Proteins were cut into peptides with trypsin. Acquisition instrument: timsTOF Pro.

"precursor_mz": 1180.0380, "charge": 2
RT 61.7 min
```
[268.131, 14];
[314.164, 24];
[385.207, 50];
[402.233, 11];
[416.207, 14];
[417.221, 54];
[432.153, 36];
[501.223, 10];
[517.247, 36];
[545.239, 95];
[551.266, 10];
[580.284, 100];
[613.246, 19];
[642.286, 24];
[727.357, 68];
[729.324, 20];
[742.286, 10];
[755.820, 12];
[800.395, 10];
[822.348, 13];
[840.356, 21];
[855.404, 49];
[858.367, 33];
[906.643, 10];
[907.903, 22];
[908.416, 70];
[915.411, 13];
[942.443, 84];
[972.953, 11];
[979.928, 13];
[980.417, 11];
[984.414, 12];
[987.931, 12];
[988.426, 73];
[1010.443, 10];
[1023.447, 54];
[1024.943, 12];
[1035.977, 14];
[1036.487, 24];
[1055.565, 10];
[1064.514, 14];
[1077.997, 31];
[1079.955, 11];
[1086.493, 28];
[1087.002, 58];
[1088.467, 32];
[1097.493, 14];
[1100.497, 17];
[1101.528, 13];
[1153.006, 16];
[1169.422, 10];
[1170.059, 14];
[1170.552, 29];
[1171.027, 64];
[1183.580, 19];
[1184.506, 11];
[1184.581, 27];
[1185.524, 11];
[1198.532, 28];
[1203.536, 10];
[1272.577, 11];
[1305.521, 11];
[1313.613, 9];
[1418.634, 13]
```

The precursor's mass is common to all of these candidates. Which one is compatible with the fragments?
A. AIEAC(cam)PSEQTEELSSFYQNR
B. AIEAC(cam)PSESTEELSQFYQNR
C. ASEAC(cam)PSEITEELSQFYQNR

Final answer: B, AIEAC(cam)PSESTEELSQFYQNR. Totals of matched b and y ions: 12 for A, 15 for B and 8 for C.

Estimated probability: 99%
Peak annotations:
417.221  y3
580.284  y4
727.357  y5
855.404  y6
942.443  y7
1184.581  y9
1313.613  y10
907.903  y15 2+
987.931  y16 2+
1023.447  y17 2+
385.207  b4
545.239  b5
642.286  b6
729.324  b7
858.367  b8
840.356  b8-H2O
517.247  a5
1171.027  parent-H2O 2+